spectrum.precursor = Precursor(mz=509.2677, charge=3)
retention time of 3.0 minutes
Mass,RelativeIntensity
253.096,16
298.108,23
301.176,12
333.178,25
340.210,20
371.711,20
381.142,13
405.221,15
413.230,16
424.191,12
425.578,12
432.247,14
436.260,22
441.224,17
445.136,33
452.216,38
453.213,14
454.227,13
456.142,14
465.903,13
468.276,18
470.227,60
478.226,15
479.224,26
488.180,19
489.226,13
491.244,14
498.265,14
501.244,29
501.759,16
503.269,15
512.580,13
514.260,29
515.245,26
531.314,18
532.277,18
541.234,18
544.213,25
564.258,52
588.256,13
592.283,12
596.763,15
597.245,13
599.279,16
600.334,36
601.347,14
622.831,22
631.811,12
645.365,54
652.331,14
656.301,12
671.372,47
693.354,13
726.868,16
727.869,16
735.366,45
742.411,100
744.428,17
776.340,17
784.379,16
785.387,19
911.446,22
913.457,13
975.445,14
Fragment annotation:
y4	532.277
y5 +L	645.365
y6 +P	742.411
y6(2+)	371.711
b4	470.227
b5 +E	599.279
b6 +G	656.301
b7 +K	784.379
b8(2+) +P	441.224
y4-H2O	514.260
y4-NH3	515.245
b4-H2O	452.216
precursor-H2O(3+)	503.269
Top candidate: [Glu->pyro-Glu]-ETKEEGKPLQQEK
Certainty: 0.35
Runners-up: none

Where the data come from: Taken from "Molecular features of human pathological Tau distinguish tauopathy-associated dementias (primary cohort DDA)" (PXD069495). Sample species: Homo sapiens. Cortex homogenised, sarkosyl-insoluble fraction isolated by ultracentrifugation, FASP trypsin digestion with acrylamide alkylation, C18 desalting; nanoElute C18 90 min gradient on timsTOF Pro in DDA-PASEF mode. Sample conditions: material: cerebral cortex; clinical group: Alzheimer disease; extract: sarkosyl-insoluble fraction. Digestion of the proteins employed trypsin. MS used: timsTOF Pro.